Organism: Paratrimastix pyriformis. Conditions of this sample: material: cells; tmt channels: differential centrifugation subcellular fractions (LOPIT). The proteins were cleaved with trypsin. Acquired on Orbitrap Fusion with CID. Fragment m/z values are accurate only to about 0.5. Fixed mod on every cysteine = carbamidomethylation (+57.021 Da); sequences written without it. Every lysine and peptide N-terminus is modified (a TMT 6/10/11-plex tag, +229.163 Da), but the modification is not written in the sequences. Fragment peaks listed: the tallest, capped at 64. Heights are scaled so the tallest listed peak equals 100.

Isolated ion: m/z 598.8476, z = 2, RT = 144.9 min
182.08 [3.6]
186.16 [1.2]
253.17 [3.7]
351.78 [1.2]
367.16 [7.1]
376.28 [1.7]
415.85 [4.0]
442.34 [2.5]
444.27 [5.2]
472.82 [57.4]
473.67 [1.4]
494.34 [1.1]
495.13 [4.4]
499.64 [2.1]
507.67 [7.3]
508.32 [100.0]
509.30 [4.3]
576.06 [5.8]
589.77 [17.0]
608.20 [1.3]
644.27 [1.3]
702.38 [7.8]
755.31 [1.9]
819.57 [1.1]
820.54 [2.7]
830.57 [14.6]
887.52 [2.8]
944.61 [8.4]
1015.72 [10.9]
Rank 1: VLFLQGGAY
Assignment confidence: 99%
Modified residues: only the fixed ones
Molecular formula: C55[13C]4H90N11[15N]O14
Calculated mass: 1195.6804 Da
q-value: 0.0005
Protein's organism: Paratrimastix pyriformis
Cleavage: one end was not made by the enzyme
Peak identities: 589.77 is prec-H2O++, 830.57 is b5, 1015.72 is b8, 944.61 is b7, 702.38 is b4, 367.16 is y4, 495.13 is y5, 253.17 is y2, 182.08 is y1, 887.52 is b6, 442.34 is b2